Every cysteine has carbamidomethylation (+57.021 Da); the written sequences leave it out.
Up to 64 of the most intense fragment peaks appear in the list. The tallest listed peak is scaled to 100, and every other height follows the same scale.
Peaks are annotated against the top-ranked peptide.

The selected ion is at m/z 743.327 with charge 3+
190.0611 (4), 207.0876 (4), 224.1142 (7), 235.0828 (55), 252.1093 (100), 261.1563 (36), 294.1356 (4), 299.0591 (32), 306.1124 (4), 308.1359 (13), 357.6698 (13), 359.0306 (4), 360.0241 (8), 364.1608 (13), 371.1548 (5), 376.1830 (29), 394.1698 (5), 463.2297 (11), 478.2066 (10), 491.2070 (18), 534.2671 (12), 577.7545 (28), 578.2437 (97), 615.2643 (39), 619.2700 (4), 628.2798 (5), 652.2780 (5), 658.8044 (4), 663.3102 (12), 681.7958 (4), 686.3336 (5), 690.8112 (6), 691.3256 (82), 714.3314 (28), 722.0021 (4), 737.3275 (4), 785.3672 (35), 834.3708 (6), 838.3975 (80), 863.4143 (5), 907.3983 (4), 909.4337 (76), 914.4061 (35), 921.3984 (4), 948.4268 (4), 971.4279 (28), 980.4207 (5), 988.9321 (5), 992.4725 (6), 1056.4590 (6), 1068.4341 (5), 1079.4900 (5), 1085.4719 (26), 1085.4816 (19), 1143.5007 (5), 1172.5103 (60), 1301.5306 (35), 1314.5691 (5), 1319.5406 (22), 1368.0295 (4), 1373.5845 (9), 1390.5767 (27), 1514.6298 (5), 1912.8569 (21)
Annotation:
y3 +GGK 261.1563
y4 +D 376.1830
y5 +D 491.2070
y6 +S 578.2437
y7 +L 691.3256
y8 +F 838.3975
y9 +A 909.4337
y10 +M(+15.99) 1056.4590
y11 +S 1143.5007
y13 +GN 1314.5691
y15 +AE 1514.6298
y19++ 988.9321
b2 +NH 252.1093
b4 +PE 478.2066
b5 +H 615.2643
b5++ 308.1359
b6 +V 714.3314
b6++ 357.6698
b7 +A 785.3672
b8 +E 914.4061
b9 +G 971.4279
b10 +N 1085.4719
b11 +S 1172.5103
b12 +M(+15.99) 1319.5406
b13 +A 1390.5767
y10-CH4SO 992.4725
y19-CH4SO 1912.8569
y19-NH3++ 980.4207
b2-NH3 235.0828
b10-NH3 1068.4341
b11-H2O++ 577.7545
b12-H2O 1301.5306
a2 224.1142
a6 686.3336
precursor-H2O+++ 737.3275
internal SM(+15.99)A 306.1124
internal HPE 364.1608
internal PEHV 463.2297
internal PEHVA 534.2671
internal PEHVAE 663.3102
Plausible peptides:
1. NHPEHVAEGNSM(+15.99)AFLSDDGGK, 0.99
Modifications: oxidation on M12; Chemical formula: C92H138N28O35S; Theoretical neutral mass: 2226.9600 Da; Share of listed intensity explained: 88%; Bonds covered: 16 of 20; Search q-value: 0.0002; From protein: Glycolipid 2-alpha-mannosyltransferase (SMACR_04663, A0A8S8ZQE2); Protein positions: 289-309; Taxon: Sordaria macrospora; Order taken from the database: N1-H2, P3-E4, G19-K21

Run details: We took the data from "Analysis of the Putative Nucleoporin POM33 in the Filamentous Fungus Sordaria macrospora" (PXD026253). Species sampled: Sordaria macrospora. Mycelium grown 3 d in liquid BMM; anti-TagRFP-T immunoprecipitation on Protein G Dynabeads; SDS-PAGE, lanes cut into 4 pieces, tryptic in-gel digestion, C18 StageTips; nanoLC C18 94 min gradient, Q Exactive HF, top10 HCD DDA; MaxQuant LFQ. The sample: material: mycelium; medium: biomalt maize medium (BMM), liquid; time: 3 days growth; extract: anti-TagRFP-T pulldown, in-gel tryptic digest. Proteins were subjected to digestion with trypsin. Mass spectrometer: Q Exactive HF. Peaks come from MaxQuant's processed lists, in which most multiply charged fragments are given as 1+.